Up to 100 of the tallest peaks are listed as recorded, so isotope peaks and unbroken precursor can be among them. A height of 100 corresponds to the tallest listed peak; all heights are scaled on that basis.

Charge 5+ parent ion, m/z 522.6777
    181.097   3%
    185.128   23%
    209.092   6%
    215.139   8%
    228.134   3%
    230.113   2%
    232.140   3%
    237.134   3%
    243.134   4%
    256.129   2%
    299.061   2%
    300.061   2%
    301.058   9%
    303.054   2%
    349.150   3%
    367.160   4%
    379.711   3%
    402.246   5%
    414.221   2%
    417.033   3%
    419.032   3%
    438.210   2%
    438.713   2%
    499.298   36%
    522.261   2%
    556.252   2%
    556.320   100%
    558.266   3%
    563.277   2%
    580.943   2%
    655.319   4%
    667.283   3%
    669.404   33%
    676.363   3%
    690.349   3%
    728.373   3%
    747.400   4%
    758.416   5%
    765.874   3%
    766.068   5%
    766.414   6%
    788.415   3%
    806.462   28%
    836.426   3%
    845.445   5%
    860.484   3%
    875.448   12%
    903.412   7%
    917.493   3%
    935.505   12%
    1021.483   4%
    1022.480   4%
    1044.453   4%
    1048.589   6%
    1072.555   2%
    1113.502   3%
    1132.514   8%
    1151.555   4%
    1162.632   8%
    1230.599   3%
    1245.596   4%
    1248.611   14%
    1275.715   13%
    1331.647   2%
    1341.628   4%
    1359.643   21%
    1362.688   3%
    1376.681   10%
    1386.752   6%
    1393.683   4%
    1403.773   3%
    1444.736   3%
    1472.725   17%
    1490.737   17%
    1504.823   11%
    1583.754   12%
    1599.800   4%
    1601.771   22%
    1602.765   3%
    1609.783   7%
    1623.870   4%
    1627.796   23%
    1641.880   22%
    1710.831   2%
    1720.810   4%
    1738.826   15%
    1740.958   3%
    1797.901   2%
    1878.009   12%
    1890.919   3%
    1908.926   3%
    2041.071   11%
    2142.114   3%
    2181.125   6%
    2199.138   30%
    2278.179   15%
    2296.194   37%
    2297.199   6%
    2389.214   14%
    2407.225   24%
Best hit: ALEPGTYHVHTQLNIEHIGPGLGR (99%)
Chemical formula: C116H181N35O34
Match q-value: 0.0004
Order taken from the database: A1-L2, G21-L22, G23-R24
Interpreted peaks:
* 185.128 = b2
* 215.139 = int(LE-CO)
* 228.134 = int(LN)
* 230.113 = int(TQ)
* 232.140 = y2
* 237.134 = int(HV)
* 243.134 = int(LE)
* 256.129 = int(PGT)
* 402.246 = y4
* 499.298 = y5
* 556.252 = int(PGTYH)
* 556.320 = y6
* 655.319 = int(PGTYHV)
* 669.404 = y7
* 766.068 = y21³⁺
* 806.462 = y8
* 917.493 = y9-H2O
* 935.505 = y9
* 1048.589 = y10
* 1162.632 = y11
* 1275.715 = y12
* 1386.752 = y13-NH3
* 1403.773 = y13
* 1504.823 = y14
* 1623.870 = y15-H2O
* 1641.880 = y15
* 1740.958 = y16
* 1878.009 = y17
* 2041.071 = y18
* 2142.114 = y19
* 2181.125 = y20-H2O
* 2199.138 = y20
* 2278.179 = y21-H2O
* 2296.194 = y21
* 2297.199 = y21 M+1
* 2407.225 = y22-H2O

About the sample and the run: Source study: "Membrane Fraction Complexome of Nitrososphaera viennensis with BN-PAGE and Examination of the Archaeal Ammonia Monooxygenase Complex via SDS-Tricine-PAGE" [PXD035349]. The sample under study is from Nitrososphaera viennensis EN76. Digestion of the proteins employed trypsin. Mass spectrometer: Q Exactive HF. Charge deconvolution was applied to those fragments whose charge was readable.